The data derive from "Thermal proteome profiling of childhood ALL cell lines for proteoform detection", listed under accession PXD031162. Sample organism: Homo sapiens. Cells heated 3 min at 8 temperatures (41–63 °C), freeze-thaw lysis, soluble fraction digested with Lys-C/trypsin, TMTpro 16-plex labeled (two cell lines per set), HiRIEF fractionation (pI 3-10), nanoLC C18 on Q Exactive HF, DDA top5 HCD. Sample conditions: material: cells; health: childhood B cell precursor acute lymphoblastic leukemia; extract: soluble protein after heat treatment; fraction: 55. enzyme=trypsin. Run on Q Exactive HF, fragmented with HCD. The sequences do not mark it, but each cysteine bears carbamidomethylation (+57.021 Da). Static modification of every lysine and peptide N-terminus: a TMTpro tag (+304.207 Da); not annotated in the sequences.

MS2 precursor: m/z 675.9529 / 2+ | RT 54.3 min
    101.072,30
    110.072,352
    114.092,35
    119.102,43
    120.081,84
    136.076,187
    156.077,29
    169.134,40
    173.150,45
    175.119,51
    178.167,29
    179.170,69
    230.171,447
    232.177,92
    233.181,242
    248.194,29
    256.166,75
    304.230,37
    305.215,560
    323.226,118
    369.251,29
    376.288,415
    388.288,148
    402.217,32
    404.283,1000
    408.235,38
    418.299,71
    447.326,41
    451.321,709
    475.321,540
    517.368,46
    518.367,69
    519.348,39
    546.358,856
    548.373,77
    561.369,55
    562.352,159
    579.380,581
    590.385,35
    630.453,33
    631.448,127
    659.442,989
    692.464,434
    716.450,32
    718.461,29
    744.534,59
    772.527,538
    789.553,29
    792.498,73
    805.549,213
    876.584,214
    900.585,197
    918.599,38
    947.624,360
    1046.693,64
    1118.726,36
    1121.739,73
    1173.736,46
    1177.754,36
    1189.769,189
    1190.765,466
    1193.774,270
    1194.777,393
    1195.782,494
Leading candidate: VAALIQK
Assignment confidence: 95%
Calculated monoisotopic mass: 1349.8892 Da
Precursor mass error: +1.5 ppm
Bonds covered: 6 of 6
Observed mass: 1349.891 Da
Order not shown by the fragments: none
Matched peaks: 101.072 -> immonium Q, 256.166 -> int AAL, 305.215 -> intact tag, 369.251 -> int AALI, 376.288 -> a1, 404.283 -> b1, 447.326 -> a2, 451.321 -> y1, 475.321 -> b2, 518.367 -> a3, 546.358 -> b3, 561.369 -> y2-H2O, 562.352 -> y2-NH3, 579.380 -> y2, 631.448 -> a4, 659.442 -> b4, 692.464 -> y3, 744.534 -> a5, 772.527 -> b5, 805.549 -> y4, 876.584 -> y5, 900.585 -> b6, 947.624 -> y6